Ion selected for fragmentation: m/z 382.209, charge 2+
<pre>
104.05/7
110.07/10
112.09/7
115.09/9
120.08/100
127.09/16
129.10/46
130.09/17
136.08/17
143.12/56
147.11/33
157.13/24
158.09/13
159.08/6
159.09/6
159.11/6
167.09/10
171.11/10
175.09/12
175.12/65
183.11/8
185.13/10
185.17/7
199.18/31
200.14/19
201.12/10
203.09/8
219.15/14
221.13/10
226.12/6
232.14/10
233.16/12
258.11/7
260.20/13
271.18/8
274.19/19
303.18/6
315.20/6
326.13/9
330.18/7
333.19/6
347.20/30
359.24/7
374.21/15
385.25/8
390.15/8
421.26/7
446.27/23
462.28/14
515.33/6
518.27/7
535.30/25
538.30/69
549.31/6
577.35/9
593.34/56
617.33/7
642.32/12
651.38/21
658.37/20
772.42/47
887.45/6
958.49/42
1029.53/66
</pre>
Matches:
* ADALAFR	55%
* LGM(ox)ATVR	15%
More than one sequence is compatible with the scan.
What each peak is, taking the likeliest candidate: immonium R-17 = 112.09 | immonium F = 120.08 | y1-17 = 158.09 | a2 = 159.08 | y1 = 175.12 | b3 = 258.11 | y5 = 577.35

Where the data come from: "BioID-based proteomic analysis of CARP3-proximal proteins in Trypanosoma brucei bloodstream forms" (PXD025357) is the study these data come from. Species: Trypanosoma brucei. Conditions of this sample: material: cells; time: bloodstream form. The digestion used trypsin. Spectra were acquired on Q Exactive. Where isotope peaks gave a fragment's charge, it was converted to its singly charged m/z.